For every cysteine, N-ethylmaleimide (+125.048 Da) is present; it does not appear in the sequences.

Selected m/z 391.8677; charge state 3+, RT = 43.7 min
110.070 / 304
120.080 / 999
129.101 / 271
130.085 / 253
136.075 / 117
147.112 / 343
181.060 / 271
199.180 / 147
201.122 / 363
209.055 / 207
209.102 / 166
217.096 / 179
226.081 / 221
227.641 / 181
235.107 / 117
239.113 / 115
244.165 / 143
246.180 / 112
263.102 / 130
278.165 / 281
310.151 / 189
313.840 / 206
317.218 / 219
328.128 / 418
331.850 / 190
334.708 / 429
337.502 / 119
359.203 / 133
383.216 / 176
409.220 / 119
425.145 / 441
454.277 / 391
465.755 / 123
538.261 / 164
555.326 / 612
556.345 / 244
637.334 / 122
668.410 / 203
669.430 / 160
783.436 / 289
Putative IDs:
- ENFDLTHAVK | 0.99
Mods: none
Chemical formula: C52H80N14O17
Mass error: -1.1 ppm
Bond coverage: 8 of 9
Assigned peaks:
110.07,immonium H
120.08,immonium F
129.10,y1-H2O
130.09,y1-NH3
147.11,y1
209.10,internal HA
226.08,b2-H2O
227.64,y4++
235.11,internal FD-CO
239.11,internal TH
246.18,y2
263.10,internal FD
278.17,y5++
310.15,internal THA
317.22,y3
334.71,y6++
383.22,y7-H2O++
409.22,internal THAV
454.28,y4
465.76,y8++
555.33,y5
668.41,y6
783.44,y7

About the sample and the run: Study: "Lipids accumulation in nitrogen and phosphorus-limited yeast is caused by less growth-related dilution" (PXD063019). The study's record names Yarrowia lipolytica and Rhodotorula toruloides. The protease used was trypsin. Which fragmentation method? HCD.